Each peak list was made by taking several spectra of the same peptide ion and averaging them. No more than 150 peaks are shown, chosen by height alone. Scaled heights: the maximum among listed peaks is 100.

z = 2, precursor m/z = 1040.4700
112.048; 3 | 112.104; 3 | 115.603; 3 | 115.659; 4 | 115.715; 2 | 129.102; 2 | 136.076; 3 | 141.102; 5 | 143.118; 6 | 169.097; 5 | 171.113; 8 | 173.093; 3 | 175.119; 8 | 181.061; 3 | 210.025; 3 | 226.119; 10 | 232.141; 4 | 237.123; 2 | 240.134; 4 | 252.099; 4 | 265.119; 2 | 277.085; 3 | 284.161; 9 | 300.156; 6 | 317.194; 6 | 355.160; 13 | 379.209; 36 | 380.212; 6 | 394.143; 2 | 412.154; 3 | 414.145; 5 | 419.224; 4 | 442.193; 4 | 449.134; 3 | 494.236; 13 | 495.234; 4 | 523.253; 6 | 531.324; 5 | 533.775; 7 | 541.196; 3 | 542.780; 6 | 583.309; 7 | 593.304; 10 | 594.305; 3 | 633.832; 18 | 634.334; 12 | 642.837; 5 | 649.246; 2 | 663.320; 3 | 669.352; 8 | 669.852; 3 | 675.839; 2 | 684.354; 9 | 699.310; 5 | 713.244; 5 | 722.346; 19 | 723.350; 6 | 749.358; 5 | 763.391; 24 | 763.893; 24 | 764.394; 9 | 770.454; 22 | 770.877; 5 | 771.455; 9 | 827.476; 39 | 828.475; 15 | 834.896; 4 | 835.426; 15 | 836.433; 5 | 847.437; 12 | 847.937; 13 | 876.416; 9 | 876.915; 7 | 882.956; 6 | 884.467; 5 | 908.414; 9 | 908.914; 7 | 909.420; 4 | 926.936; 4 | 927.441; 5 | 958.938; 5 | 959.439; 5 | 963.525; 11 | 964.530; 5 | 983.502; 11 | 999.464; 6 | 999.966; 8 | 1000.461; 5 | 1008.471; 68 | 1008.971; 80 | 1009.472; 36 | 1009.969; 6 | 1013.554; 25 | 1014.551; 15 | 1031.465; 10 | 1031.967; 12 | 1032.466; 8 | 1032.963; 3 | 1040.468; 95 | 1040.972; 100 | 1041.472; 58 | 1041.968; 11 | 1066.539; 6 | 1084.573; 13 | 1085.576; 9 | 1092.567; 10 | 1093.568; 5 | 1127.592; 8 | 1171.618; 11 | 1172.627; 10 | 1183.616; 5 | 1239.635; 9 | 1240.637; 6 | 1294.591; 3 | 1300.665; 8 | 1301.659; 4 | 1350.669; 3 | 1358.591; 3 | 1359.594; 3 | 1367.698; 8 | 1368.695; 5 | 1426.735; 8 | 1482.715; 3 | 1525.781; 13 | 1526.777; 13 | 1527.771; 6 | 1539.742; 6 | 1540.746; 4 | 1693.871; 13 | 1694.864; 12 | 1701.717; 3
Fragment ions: Imm-Y (136.08); y1 (175.12); y2 (232.14); a2 (237.12); b2 (265.12); y3 (379.21); y3 isotope (380.21); b3-H2O (394.14); b3 (412.15); internal M(+15.99)EGD (449.13); y4 (494.24); y4 isotope (495.23); b4 (541.20); y5 (593.30); y5 isotope (594.31); b6-CH4SO (649.25); y11-NH3++ (675.84); y11++ (684.35); b6 (713.24); y6 (722.35); y6 isotope (723.35); y14++ (834.90); y7 (835.43); y7 isotope (836.43); y15-CH4SO++ (876.42); y15-CH4SO++ isotope (876.92); y15++ (908.41); y15++ isotope (908.91); y15++ 2nd isotope (909.42); y16-CH4SO++ (926.94); y16-CH4SO++ isotope (927.44); y16++ (958.94); y16++ isotope (959.44); y8 (963.53); y8 isotope (964.53); prec-CH4SO++ (1008.47); prec-CH4SO++ isotope (1008.97); prec-CH4SO++ 2nd isotope (1009.47); prec-CH4SO++ 3rd isotope (1009.97); prec-H2O++ (1031.47); prec-H2O++ isotope (1031.97); prec-H2O++ 2nd isotope (1032.47); prec-H2O++ 3rd isotope (1032.96); prec++ (1040.47); prec++ isotope (1040.97); prec++ 2nd isotope (1041.47); prec++ 3rd isotope (1041.97); y9 (1092.57); y9 isotope (1093.57); y10 (1239.64); y10 isotope (1240.64); b11-CH4SO (1294.59); y11-NH3 (1350.67); b11 (1358.59); b11 isotope (1359.59); y11 (1367.70); y11 isotope (1368.70); y12 (1482.72); y13 (1539.74); y13 isotope (1540.75); b14 (1701.72)
Peptide matches:
* YTM(+15.99)EGDQFEKIEVDFGR 0.99
Chemical formula: C91H134N22O32S; Monoisotopic mass: 2078.9255 Da; Matched intensity: 57%; Bonds covered: 16 of 16

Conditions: Species sampled: Escherichia coli. Fragmented by HCD.